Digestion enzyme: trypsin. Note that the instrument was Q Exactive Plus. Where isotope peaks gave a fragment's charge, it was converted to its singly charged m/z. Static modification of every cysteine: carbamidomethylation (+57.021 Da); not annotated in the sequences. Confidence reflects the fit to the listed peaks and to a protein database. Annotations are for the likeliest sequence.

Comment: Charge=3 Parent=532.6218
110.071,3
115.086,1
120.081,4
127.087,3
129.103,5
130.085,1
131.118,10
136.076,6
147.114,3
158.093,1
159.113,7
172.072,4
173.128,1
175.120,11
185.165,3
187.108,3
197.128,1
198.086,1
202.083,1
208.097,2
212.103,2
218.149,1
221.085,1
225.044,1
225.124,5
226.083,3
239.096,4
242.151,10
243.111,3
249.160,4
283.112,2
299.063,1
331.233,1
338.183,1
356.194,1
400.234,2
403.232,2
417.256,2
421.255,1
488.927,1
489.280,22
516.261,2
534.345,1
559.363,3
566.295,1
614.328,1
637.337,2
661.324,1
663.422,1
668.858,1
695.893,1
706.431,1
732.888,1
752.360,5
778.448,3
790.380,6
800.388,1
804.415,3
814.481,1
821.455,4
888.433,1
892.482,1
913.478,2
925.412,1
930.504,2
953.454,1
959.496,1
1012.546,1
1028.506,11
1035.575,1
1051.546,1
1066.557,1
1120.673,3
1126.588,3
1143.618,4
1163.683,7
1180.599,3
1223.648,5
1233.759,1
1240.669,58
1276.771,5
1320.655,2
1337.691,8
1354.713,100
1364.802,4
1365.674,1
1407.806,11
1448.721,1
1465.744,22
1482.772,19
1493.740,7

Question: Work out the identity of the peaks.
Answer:
ion	m/z
y1 +R	175.12
y3 +VE	403.23
y5 +EE	661.32
y7 +IR	930.50
y9 +NV	1143.62
y10 +P	1240.67
y11 +N	1354.71
y12 +Q	1482.77
b2 +LQ	242.15
b3 +N	356.19
y1-17	158.09
y6-17	800.39
y7-17	913.48
y8-17	1012.55
y9-17	1126.59
y10-17	1223.65
y11-17	1337.69
y11-18(2+)	668.86
y12-17	1465.74
y12-18(2+)	732.89
b2-17	225.12
b3-18	338.18
internal NP	212.10
internal QN	243.11

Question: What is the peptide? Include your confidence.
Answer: LQNPNVIREEVER - confident

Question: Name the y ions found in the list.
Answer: y1, y3, y5, y7, y9, y10, y11 and y12.

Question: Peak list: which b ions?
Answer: b2 and b3.

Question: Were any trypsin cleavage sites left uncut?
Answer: n = 1; after R8.

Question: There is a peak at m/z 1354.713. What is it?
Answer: That's y11 at m/z 1354.713, in other words the last 11 residues (NPNVIREEVER), charge 1+.